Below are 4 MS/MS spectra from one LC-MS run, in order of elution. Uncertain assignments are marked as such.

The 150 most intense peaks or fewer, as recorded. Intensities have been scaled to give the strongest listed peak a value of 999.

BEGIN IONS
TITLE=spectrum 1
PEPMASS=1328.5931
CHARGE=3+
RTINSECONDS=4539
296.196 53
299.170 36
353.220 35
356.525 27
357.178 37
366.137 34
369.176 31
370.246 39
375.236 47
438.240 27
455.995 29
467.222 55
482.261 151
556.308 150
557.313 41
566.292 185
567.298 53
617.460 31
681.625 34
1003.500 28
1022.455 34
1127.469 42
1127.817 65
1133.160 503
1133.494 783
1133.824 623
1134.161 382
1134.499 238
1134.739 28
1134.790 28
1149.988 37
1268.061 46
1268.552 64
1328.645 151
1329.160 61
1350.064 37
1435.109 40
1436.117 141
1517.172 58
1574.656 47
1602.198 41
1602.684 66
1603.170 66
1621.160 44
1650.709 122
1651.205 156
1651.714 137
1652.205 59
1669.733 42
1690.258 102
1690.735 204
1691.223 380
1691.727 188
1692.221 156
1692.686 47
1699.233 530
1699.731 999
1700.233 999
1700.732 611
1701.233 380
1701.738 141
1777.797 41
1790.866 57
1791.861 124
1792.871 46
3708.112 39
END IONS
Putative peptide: AGLGEGVPPGNYGNYGYANSGYSAC(+57.02)EEENERLTESLR as its M+3 isotope, 0.60
Fragment assignments: 375.236 y3, 1268.061 y22++, 1435.109 y25++, 1602.198 y28++, 1650.709 y29++, 1699.233 y30++, 299.170 b4, 1690.258 y30-H2O++, 1690.735 y30-NH3++, 467.222 b6-H2O, 566.292 b7-H2O, 357.178 int(GLGE), 567.298 b7-H2O M+1, 1268.552 y22++ M+1, 1651.205 y29++ M+1, 1651.714 y29++ M+2, 1652.205 y29++ M+3, 1691.223 y30-NH3++ M+1, 1691.727 y30-NH3++ M+2, 1692.221 y30-NH3++ M+3, 1699.731 y30++ M+1, 1700.233 y30++ M+2, 1700.732 y30++ M+3

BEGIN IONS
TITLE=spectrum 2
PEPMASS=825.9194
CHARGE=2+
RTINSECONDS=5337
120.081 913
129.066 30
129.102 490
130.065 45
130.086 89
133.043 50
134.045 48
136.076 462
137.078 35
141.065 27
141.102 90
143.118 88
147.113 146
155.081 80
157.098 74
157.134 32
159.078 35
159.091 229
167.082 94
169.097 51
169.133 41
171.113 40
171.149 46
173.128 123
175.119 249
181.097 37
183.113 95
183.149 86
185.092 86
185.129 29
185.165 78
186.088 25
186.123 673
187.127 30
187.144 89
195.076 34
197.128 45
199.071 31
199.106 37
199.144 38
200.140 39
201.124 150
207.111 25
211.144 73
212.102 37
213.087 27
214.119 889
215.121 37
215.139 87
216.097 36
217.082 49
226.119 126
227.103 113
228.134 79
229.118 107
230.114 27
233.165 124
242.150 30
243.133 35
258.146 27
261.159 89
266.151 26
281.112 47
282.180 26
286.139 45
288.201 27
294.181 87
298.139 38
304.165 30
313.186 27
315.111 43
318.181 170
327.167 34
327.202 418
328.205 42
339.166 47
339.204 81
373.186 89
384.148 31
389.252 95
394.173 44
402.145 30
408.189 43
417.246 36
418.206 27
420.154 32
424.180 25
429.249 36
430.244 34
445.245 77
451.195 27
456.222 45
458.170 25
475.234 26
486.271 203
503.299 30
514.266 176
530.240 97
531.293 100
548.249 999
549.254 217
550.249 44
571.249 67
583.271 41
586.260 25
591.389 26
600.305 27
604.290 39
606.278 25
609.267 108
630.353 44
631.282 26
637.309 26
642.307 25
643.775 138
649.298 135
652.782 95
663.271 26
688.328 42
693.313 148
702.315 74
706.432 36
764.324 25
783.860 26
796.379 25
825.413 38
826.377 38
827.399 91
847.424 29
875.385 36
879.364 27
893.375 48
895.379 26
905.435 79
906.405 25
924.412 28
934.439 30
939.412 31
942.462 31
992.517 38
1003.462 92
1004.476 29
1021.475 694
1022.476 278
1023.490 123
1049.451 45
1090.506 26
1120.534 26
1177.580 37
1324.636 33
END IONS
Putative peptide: (+57.02)-GVLFGVPGAFTPGC(+57.02)SK, 0.70
Fragment assignments: 147.113 y1, 394.173 y3, 451.195 y4, 548.249 y5, 649.298 y6, 1021.475 y10, 1120.534 y11, 1324.636 y13, 214.119 b2, 327.202 b3, 531.293 b5, 630.353 b6, 129.102 y1-H2O, 130.086 y1-NH3, 530.240 y5-H2O, 631.282 y6-H2O, 906.405 y9-H2O, 1003.462 y10-H2O, 186.123 a2, 503.299 a5, 129.066 int(GA), 155.081 int(PG), 157.098 int(GV), 169.133 int(VP-CO), 171.113 int(TP-CO), 181.097 int(TP-H2O), 197.128 int(VP), 199.106 int(TP), 226.119 int(PGA), 233.165 int(LF-CO), 261.159 int(LF), 304.165 int(FGV), 315.111 int(PGC(+57.02)), 318.181 int(LFG), 373.186 int(PGAF), 402.145 int(PGC(+57.02)S), 417.246 int(VLFG), 120.081 imm(F), 133.043 imm(C(cam)), 187.127 a2 M+1, 215.121 b2 M+1, 328.205 b3 M+1, 549.254 y5 M+1, 1022.476 y10 M+1

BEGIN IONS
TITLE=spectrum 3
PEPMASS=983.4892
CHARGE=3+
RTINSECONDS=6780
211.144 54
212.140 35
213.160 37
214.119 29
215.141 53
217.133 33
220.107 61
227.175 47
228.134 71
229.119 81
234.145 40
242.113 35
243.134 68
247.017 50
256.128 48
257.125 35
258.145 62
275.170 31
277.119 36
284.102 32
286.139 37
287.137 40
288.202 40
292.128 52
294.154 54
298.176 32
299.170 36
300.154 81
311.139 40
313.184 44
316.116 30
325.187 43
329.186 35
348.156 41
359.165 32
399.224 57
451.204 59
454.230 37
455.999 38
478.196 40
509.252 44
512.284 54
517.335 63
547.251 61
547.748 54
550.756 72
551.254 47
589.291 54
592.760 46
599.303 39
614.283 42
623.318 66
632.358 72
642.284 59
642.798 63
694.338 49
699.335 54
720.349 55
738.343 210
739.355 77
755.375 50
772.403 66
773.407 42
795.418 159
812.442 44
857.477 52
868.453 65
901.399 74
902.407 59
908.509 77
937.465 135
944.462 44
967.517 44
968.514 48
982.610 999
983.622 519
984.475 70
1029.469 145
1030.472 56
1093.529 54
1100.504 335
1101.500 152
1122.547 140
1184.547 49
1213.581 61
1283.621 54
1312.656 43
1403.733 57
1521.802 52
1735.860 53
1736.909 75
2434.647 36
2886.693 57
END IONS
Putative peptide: VH(+57.02)TVEDYQAIVDAEWNILYDKLEK, 0.35; alternatively (+57.02)-VHTVEDYQAIVDAEWNILYDKLEK, 0.35
Localization is not certain.
Fragment assignments, assuming the first: 517.335 y4, 632.358 y5, 795.418 y6, 908.509 y7, 1521.802 y12, 1735.860 y14, 868.453 y14++, 294.154 b2, 623.318 b5, 738.343 b6, 901.399 b7, 451.204 b7++, 1029.469 b8, 1100.504 b9, 550.756 b9++, 1213.581 b10, 1312.656 b11, 258.145 y2-H2O, 286.139 int(VDA), 316.116 int(DAE), 399.224 int(AIVD), 478.196 int(DYQA), 551.254 b9++ M+1, 902.407 b7 M+1, 1030.472 b8 M+1, 1101.500 b9 M+1

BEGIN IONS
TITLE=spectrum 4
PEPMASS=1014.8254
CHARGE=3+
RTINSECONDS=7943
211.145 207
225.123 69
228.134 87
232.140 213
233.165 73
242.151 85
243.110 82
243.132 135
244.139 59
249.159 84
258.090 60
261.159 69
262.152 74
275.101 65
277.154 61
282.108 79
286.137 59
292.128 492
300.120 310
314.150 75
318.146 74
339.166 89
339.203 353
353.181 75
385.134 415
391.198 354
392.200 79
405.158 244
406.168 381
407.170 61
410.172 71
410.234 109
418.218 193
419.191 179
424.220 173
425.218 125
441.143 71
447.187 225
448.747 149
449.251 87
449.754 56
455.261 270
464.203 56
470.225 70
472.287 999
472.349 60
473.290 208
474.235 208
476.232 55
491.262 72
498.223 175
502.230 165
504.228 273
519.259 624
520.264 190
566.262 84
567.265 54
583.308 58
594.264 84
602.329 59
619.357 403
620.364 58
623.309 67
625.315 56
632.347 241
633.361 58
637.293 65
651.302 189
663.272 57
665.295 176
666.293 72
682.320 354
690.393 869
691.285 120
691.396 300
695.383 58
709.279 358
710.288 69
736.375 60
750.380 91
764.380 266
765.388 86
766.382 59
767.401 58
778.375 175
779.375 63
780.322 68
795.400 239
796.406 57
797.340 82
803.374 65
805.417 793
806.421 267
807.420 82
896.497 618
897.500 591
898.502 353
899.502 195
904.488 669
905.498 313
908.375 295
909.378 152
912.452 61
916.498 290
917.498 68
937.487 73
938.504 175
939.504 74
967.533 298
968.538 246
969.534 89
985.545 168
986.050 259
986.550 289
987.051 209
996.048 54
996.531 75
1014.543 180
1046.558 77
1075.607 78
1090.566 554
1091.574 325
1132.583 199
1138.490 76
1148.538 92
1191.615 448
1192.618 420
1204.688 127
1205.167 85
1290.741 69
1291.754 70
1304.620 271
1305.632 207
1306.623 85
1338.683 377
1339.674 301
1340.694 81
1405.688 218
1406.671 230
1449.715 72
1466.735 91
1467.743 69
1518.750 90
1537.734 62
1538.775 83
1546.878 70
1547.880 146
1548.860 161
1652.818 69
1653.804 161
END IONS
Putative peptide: YQNLYIPSDFFDAQFTWVDAFPLSR as its M+2 isotope, 0.90
Chemical formula: C146H198N32O40 | Calculated monoisotopic mass: 3039.4443 Da
Fragment assignments: 262.152 y2, 472.287 y4, 619.357 y5, 690.393 y6, 805.417 y7, 904.488 y8, 1090.566 y9, 1191.615 y10, 1338.683 y11, 1466.735 y12, 1652.818 y14, 292.128 b2, 406.168 b3, 519.259 b4, 682.320 b5, 795.400 b6, 244.139 y2-H2O, 455.261 y4-NH3, 228.134 y4-NH3++, 602.329 y5-NH3, 1449.715 y12-NH3, 275.101 b2-NH3, 502.230 b4-NH3, 665.295 b5-NH3, 778.375 b6-NH3, 491.262 a4, 211.145 int(IP), 243.110 int(QN), 249.159 int(LY-CO), 277.154 int(LY), 282.108 int(PSD-H2O), 286.137 int(VDA), 300.120 int(PSD), 391.198 int(NLY), 410.172 int(DFF), 447.187 int(PSDF), 709.279 int(PSDFFD), 392.200 int(NLY) M+1, 407.170 b3 M+1, 473.290 y4 M+1, 520.264 b4 M+1, 620.364 y5 M+1, 666.293 b5-NH3 M+1, 691.396 y6 M+1, 710.288 int(PSDFFD) M+1, 779.375 b6-NH3 M+1, 796.406 b6 M+1, 806.421 y7 M+1, 807.420 y7 M+2, 905.498 y8 M+1, 1091.574 y9 M+1, 1192.618 y10 M+1, 1467.743 y12 M+1

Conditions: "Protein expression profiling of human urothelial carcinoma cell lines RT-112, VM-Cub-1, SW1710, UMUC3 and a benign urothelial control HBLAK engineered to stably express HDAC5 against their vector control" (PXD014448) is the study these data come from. Species: Homo sapiens. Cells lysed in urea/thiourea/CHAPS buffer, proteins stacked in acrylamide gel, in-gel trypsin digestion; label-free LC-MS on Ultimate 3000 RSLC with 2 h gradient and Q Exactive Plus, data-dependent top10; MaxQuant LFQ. Sample conditions: strain: SW1710; material: cultured cells; genotype: HDAC5 overexpression (lentiviral); health: urothelial carcinoma; medium: DMEM GlutaMAX with 10% fetal calf serum. Proteolysis: trypsin. Ions fragmented via HCD.